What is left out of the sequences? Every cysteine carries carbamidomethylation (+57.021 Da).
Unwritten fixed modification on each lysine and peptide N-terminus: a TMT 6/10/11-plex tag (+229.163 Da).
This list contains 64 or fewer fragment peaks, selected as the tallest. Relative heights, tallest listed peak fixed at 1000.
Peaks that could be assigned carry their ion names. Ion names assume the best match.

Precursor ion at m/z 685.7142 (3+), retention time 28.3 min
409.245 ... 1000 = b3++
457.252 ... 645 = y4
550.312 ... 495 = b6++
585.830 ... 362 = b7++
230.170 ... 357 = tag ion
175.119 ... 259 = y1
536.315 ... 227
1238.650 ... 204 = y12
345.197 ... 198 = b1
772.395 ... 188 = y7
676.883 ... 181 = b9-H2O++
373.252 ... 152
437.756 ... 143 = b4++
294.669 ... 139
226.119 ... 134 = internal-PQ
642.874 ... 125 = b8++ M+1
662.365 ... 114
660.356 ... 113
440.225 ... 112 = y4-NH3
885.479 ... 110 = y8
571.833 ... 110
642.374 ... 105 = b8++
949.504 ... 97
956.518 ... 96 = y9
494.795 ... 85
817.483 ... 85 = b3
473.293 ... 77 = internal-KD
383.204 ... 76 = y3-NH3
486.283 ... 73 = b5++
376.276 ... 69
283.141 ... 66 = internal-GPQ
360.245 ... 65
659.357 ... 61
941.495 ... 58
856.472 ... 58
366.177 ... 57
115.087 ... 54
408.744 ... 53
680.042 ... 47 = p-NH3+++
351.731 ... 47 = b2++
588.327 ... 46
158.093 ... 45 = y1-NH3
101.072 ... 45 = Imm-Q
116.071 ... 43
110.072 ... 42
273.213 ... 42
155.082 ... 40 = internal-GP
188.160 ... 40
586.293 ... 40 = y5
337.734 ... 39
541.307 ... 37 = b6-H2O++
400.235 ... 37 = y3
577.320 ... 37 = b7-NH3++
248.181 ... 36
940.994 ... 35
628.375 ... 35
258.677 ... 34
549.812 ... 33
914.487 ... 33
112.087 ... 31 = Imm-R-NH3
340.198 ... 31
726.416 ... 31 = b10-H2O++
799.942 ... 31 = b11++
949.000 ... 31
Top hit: DKDGPQAISVEGPQR (confidence 99%)
Modifications: only the fixed ones | Molecular formula: C82[13C]8H149N23[15N]2O29 | Theoretical neutral mass: 2054.1162 Da | Precursor error: +2.2 ppm | Cleavages seen: 12 of 14 | Residues whose order the peaks leave open: S9-V10, P13-Q14

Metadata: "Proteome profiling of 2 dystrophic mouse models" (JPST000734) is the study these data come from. This one is from Mus musculus. Recorded for this sample: strain: C57BL/6 background; material: tibialis anterior muscle; health: mixed: healthy and Duchenne muscular dystrophy models; time: 80 weeks of age; multiplexed genotypes: wild type, mdx, mdx52 (3 mice each); fraction: IEF fraction 46. Digested with trypsin. MS instrument: Q Exactive | fragmentation: HCD.